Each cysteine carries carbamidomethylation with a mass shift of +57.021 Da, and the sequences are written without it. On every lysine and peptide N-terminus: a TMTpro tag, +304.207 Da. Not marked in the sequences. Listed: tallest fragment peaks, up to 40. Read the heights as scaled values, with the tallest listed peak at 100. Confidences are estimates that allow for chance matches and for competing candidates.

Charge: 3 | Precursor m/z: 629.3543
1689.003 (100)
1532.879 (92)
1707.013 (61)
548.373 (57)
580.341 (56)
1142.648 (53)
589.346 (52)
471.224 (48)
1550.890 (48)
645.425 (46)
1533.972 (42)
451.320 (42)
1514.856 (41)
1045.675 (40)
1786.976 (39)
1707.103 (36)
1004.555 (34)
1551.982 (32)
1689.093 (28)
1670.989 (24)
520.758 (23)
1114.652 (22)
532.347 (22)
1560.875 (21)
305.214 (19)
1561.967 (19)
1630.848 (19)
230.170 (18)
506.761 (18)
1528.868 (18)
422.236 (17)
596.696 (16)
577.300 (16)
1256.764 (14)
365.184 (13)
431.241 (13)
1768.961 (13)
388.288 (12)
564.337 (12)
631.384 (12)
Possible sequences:
- RS(ph)KT(ph)PPK 90%
Matched intensity: 14% | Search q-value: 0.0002 | Species: Mus musculus | Neutral mass: 1885.041 Da
Interpreted peaks:
1689.003 (100) <unknown>
1532.879 (92) <unknown>
1707.013 (61) <unknown>
548.373 (57) <y2>
580.341 (56) <unknown>
1142.648 (53) <unknown>
589.346 (52) <unknown>
471.224 (48) <unknown>
1550.890 (48) <unknown>
645.425 (46) <y3>
1533.972 (42) <unknown>
451.320 (42) <y1>
1514.856 (41) <unknown>
1045.675 (40) <unknown>
1786.976 (39) <unknown>
1707.103 (36) <unknown>
1004.555 (34) <unknown>
1551.982 (32) <unknown>
1689.093 (28) <unknown>
1670.989 (24) <unknown>
520.758 (23) <unknown>
1114.652 (22) <unknown>
532.347 (22) <unknown>
1560.875 (21) <unknown>
305.214 (19) <whole tag>
1561.967 (19) <unknown>
1630.848 (19) <unknown>
230.170 (18) <unknown>
506.761 (18) <unknown>
1528.868 (18) <unknown>
422.236 (17) <unknown>
596.696 (16) <p-H3PO4+++>
577.300 (16) <unknown>
1256.764 (14) <unknown>
365.184 (13) <unknown>
431.241 (13) <unknown>
1768.961 (13) <unknown>
388.288 (12) <unknown>
564.337 (12) <unknown>
631.384 (12) <unknown>

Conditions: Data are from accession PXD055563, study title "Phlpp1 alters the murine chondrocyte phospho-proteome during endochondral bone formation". The sample derives from Mus musculus. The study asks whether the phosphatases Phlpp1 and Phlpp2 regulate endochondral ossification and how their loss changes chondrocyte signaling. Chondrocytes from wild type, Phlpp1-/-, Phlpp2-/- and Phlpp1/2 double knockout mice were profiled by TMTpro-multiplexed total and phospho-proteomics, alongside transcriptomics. Conditions of this sample: material: chondrocytes; extract: phosphopeptide enriched (Fe-NTA); fraction: 03. The digesting enzyme was trypsin. MS used: Orbitrap Fusion Lumos.